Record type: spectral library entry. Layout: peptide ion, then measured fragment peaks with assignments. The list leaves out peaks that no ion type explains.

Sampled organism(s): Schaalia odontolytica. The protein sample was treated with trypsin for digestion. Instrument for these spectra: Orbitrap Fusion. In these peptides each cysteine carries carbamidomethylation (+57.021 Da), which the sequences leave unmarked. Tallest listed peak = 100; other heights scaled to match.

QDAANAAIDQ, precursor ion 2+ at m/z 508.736
[130.049,38] (y1-17),
[147.076,73] (y1),
[186.086,7] (internal AN),
[226.082,4] (b2-18),
[227.065,19] (b2-17),
[229.117,4] (internal ID),
[244.092,29] (b2),
[245.076,41] (y2-17),
[257.124,21] (internal AAN),
[262.102,100] (y2),
[315.129,11] (b3),
[328.161,29] (internal AANA),
[368.156,6] (b4-18),
[369.141,3] (b4-17),
[386.167,9] (b4),
[482.198,3] (b5-18),
[483.185,18] (b5-17),
[500.210,13] (b5),
[553.239,5] (b6-18),
[554.220,86] (b6-17),
[571.248,26] (b6),
[614.291,2] (a7),
[624.276,18] (b7-18),
[625.261,39] (b7-17),
[642.285,33] (b7),
[852.390,3] (b9-18)
Match probability: 99%